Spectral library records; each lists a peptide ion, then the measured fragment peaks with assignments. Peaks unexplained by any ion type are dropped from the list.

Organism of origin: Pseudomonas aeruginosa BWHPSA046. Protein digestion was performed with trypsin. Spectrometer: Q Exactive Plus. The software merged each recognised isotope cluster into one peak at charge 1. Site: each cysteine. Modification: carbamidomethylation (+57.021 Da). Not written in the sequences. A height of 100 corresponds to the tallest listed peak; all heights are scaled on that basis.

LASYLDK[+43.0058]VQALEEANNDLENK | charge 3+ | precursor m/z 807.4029
185.128	33.5 = b2
243.134	13.5 = int. LE
259.092	10.5 = int. EE
261.156	37.5 = y2
272.160	11.6 = b3
372.184	24.4 = y3-H2O
390.198	22.1 = y3
435.226	10.2 = b4
503.283	26.1 = y4
618.308	20.5 = y5
663.337	10.5 = b6
732.353	36.1 = y6
817.411	21.7 = b7-NH3
829.366	8.9 = y7-NH3
834.435	15.9 = b7
846.394	72.0 = y7
900.407	9.5 = y8-NH3
916.484	10.5 = b8-NH3
917.432	75.2 = y8
933.502	21.3 = b8
1028.465	8.6 = y9-H2O
1029.449	17.1 = y9-NH3
1044.541	16.2 = b9-NH3
1046.473	78.8 = y9
1061.563	29.0 = b9
1115.577	24.3 = b10-NH3
1132.600	54.7 = b10
1157.504	13.3 = y10-H2O
1158.496	22.4 = y10-NH3
1175.517	100.0 = y10
1288.603	40.0 = y11
1359.639	32.4 = y12
1470.668	11.7 = y13-NH3
1487.696	11.9 = y13
ID confidence: high